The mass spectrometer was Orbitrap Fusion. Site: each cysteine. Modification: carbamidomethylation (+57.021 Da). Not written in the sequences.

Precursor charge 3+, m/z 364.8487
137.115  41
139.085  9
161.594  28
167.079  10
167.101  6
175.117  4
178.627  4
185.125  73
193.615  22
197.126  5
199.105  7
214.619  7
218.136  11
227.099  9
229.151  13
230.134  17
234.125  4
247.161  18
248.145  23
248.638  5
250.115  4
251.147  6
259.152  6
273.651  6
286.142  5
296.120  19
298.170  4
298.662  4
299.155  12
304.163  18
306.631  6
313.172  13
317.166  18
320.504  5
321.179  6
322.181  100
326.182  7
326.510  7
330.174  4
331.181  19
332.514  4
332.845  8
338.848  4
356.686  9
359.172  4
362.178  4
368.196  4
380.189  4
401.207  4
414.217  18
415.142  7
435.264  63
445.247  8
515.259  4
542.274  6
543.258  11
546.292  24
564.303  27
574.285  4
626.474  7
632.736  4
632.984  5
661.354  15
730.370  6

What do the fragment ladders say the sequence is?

The precursor at m/z 364.8487, charge 3+, has a neutral mass of 1091.524 Da.

y series, C-terminal residue first, counted from water plus a proton (19.018):
y1 185.125: +166.107 = R(+10.01)
y2 322.181: +137.056 = H
y3 435.264: +113.083 = L/I
y4 564.303: +129.039 = E
y5 661.354: +97.051 = P
Subtract the last y ion from the whole peptide (MH+): 431.18 = a stretch that the mass alone does not identify

Sequence with mass gaps: [gap 431.18]PELHR(+10.01). Each L may be isoleucine.

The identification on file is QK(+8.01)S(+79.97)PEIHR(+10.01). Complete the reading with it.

431.18 = QK(+8.01)S(+79.97) (calculated 431.166)
Whole peptide: calculated 1091.524 Da, measured 1091.524.

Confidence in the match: 99%
Interpreted peaks: 185.125 -> y1 | 322.181 -> y2 | 161.594 -> y2 2+ | 435.264 -> y3 | 218.136 -> y3 2+ | 564.303 -> y4 | 661.354 -> y5 | 331.181 -> y5 2+ | 546.292 -> y4-H2O | 273.651 -> y4-H2O 2+ | 730.370 -> y6-H3PO4 | 247.161 -> b2-H2O | 248.145 -> b2-NH3 | 415.142 -> b3-NH3 | 359.172 -> prec-NH3 3+ | 199.105 -> internal PE-CO | 227.099 -> internal PE | 251.147 -> internal IH | 362.178 -> internal EIH-H2O | 380.189 -> internal EIH